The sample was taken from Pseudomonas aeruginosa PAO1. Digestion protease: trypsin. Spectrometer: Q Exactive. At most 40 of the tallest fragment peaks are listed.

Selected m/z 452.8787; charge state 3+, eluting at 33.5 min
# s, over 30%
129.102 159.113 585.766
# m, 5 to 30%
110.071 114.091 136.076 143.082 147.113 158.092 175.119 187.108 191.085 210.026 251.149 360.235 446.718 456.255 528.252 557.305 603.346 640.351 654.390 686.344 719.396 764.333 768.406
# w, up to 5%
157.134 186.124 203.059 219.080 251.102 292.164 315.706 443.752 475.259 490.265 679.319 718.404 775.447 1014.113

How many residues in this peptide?
Number of residues: 11.

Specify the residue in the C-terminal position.
K (lysine).

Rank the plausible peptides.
{"SVDYKC(cam)EN(deam)GRK": "confident"}

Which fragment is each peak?
129.102 [y1-H2O] | 136.076 [immonium Y] | 147.113 [y1] | 159.113 [a2] | 187.108 [b2] | 292.164 [int(YK)] | 360.235 [y3] | 446.718 [y7++] | 475.259 [y4] | 528.252 [y8++] | 585.766 [y9++] | 764.333 [y6]